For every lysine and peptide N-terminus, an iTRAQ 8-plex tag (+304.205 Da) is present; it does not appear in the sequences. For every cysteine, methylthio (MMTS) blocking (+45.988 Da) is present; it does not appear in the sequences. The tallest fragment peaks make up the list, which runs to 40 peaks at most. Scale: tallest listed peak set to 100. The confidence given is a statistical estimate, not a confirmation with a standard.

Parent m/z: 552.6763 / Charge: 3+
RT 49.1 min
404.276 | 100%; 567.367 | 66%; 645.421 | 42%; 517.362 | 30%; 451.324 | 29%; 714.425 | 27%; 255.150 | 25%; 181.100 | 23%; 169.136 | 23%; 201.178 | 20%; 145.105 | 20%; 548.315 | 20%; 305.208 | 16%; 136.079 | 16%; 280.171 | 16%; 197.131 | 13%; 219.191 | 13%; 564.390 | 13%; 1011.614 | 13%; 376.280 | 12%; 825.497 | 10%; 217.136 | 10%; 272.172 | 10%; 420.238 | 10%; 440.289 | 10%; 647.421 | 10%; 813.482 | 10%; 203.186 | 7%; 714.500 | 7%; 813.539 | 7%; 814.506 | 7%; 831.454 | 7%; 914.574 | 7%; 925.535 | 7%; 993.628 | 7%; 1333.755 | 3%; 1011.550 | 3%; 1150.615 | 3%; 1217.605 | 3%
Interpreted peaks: 255.150 -> y2-17; 272.172 -> y2; 376.280 -> a1; 404.276 -> b1; 517.362 -> b2; 567.367 -> y5; 645.421 -> b3; 714.425 -> y6; 813.482 -> y7; 1011.614 -> y9
Suggested sequence: VLQPTVFPVVPR (0.99)
PTMs: only the fixed ones
Chemical formula: C72[13C]7H130N19[15N]O18
Calculated monoisotopic mass: 1655.0077 Da
Cleavages seen: 7 of 11
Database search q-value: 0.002
Protein match: Long-chain-fatty-acid--CoA ligase 1 (ACSL1, P33121)
Protein positions: 357-368
Species: Homo sapiens
Observed mass: 1655.007 Da
Residues the ladder does not order: P4-T5, P8-V10, P11-R12

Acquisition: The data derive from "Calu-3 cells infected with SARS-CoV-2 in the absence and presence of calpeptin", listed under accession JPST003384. The sample was taken from Homo sapiens. Sample details: strain: Calu-3; material: cells. Digestion enzyme: trypsin. Spectra were acquired on TripleTOF 5600.